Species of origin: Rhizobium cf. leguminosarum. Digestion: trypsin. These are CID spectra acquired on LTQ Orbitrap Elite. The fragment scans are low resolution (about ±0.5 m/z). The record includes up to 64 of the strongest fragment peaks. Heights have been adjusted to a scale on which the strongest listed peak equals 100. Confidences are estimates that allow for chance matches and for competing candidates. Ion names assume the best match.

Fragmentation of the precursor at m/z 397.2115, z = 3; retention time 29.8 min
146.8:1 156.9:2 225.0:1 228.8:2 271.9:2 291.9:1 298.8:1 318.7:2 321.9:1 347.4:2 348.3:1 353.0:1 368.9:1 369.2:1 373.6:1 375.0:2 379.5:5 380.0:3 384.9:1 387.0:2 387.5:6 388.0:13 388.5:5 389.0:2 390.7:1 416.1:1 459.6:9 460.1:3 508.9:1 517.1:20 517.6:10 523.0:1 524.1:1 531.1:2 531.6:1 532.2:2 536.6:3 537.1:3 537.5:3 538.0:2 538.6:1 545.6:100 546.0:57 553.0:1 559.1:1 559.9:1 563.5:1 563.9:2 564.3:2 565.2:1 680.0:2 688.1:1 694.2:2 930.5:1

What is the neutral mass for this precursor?
A neutral mass of 1188.613 Da follows from (m/z − 1.00728) × 3.

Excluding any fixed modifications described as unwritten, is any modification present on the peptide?
No.

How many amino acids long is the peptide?
A total of 11 residues.

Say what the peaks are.
- 531.1: y5
- 694.2: y6 +Y
- 347.4: y6++
- 459.6: y8++ +SH
- 517.1: y9++ +D
- 545.6: y10++ +G
- 156.9: b2 +VG
- 536.6: y10-H2O++

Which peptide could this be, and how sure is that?
VGDSHYSAILK
ID confidence: very strong, 99%

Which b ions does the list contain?
b2.